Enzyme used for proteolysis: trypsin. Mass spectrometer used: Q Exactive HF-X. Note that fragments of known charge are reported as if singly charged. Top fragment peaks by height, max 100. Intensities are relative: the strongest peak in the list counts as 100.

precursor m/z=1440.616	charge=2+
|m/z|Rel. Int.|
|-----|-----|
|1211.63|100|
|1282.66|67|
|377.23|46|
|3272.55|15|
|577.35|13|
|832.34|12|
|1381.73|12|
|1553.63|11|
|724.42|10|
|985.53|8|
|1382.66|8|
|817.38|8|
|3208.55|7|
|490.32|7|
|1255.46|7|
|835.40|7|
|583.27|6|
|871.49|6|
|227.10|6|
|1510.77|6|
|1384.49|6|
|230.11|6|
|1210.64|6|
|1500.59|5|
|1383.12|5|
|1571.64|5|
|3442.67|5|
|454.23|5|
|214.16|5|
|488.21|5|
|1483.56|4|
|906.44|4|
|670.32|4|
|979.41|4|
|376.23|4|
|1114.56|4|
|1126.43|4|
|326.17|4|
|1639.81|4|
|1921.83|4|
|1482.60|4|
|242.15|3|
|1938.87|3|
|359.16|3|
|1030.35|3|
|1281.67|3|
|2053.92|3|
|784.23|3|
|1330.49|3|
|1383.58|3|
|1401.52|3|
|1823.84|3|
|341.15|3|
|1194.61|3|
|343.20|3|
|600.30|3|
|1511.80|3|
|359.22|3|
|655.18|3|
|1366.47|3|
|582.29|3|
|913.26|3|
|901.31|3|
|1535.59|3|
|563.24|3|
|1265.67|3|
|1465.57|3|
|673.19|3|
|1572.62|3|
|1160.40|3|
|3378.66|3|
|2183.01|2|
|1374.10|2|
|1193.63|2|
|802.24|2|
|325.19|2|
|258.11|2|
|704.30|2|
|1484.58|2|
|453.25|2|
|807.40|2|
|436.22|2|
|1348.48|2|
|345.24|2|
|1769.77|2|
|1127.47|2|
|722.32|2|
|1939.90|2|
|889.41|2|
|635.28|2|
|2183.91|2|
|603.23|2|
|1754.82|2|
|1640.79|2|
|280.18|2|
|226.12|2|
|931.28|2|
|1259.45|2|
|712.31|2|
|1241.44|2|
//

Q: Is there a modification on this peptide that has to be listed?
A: Yes. Present: phosphorylation on S9 and a SILAC label on K24.

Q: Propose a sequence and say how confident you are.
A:
* QITQEEDDS[+79.9663]DEEVAPENFFSLPEK[+4.0251] (confidence 99%)

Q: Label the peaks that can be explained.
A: 214.16: a2, 227.10: internal-PE, 230.11: internal-TQ, 242.15: b2, 258.11: internal-QE, 280.18: y2, 325.19: b3-H2O, 326.17: b3-NH3, 341.15: internal-PEN, 343.20: b3, 359.16: internal-TQE, 359.22: y3-H2O, 377.23: y3, 453.25: b4-H2O, 454.23: b4-NH3, 490.32: y4, 577.35: y5, 582.29: b5-H2O, 583.27: b5-NH3, 600.30: b5, 635.28: internal-PENFF, 712.31: b6-NH3, 722.32: internal-PENFFS, 724.42: y6, 871.49: y7, 985.53: y8, 1114.56: y9, 1193.63: y10-H2O, 1194.61: y10-NH3, 1211.63: y10, 1241.44: b10, 1282.66: y11, 1381.73: y12, 1401.52: b12-H3PO4, 1500.59: b13-H3PO4, 1510.77: y13, 1571.64: b14-H3PO4, 1639.81: y14, 1754.82: y15, 1823.84: y16-H3PO4, 1921.83: y16, 1938.87: y17-H3PO4, 2053.92: y18-H3PO4